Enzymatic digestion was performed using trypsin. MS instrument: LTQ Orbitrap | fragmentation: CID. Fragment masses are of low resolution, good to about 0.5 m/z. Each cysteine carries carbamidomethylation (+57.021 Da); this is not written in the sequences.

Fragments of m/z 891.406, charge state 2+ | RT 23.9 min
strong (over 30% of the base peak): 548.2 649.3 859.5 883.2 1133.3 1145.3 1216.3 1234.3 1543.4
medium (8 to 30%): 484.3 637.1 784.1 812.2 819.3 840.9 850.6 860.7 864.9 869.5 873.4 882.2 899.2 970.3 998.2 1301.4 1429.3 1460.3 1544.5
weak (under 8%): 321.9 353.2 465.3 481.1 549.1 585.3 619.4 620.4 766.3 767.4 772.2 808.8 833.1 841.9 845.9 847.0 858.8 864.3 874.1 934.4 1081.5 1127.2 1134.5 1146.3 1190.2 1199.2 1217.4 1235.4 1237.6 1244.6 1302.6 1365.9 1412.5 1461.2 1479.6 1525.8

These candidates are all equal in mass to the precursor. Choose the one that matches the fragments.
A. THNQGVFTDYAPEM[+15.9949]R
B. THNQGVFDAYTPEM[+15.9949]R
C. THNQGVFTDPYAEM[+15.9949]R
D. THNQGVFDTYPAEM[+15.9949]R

B, sequence THNQGVFDAYTPEM[+15.9949]R.

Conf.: 99%
Peak identities:
321.9 → y2+
481.1 → b4+
548.2 → y4+
549.1 → y4+ iso1
637.1 → b6+
649.3 → y5+
772.2 → y13++
784.1 → b7+
812.2 → y6+
840.9 → y14++
883.2 → y7+
899.2 → b8+
970.3 → b9+
998.2 → y8+
1133.3 → b10+
1145.3 → y9+
1146.3 → y9+ iso1
1216.3 → b11-H2O+
1234.3 → b11+
1235.4 → b11+ iso1
1301.4 → y11+
1302.6 → y11+ iso1
1412.5 → y12-NH3+
1429.3 → y12+
1543.4 → y13+
1544.5 → y13+ iso1